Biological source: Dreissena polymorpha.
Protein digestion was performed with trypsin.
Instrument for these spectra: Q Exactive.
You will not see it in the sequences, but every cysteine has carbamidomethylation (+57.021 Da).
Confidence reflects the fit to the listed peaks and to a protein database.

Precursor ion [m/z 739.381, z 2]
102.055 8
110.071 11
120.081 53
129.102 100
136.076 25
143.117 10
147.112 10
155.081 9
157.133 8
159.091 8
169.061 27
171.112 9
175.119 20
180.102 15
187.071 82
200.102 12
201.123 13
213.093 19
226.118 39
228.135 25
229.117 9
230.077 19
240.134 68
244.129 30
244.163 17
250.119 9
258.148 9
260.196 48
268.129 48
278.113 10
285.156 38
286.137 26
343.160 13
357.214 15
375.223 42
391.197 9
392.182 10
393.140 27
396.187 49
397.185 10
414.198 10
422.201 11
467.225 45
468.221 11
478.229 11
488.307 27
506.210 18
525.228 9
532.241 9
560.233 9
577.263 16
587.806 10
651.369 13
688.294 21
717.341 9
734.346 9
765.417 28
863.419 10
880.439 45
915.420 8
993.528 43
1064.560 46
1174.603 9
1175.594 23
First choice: EGVQALDNYLDKL
ID confidence: high
Mods: none | Chemical formula: C65H104N16O23 | Theoretical neutral mass: 1476.7460 Da | Source protein: Elongation factor EFG domain-containing protein (DPMN_107684, A0A9D4QL98) | Protein positions: 114-126 | Observed mass: 1476.747 Da
Annotated peaks: 260.196 y2 | 375.223 y3 | 488.307 y4 | 651.369 y5 | 765.417 y6 | 880.439 y7 | 993.528 y8 | 1064.560 y9 | 187.071 b2 | 286.137 b3 | 414.198 b4 | 357.214 y3-18 | 863.419 y7-17 | 1174.603 y10-18 | 1175.594 y10-17 | 587.806 y10-18^2 | 169.061 b2-18 | 268.129 b3-18 | 396.187 b4-18 | 467.225 b5-18 | 102.055 a1 | 200.102 internal-QA | 201.123 internal-LD-28 | 228.135 internal-VQ | 229.117 internal-LD | 230.077 internal-DN | 244.129 internal-DK | 250.119 internal-NY-28 | 278.113 internal-NY | 285.156 internal-GVQ | 343.160 internal-LDN | 391.197 internal-NYL | 392.182 internal-YLD | 393.140 internal-DNY | 136.076 immonium Y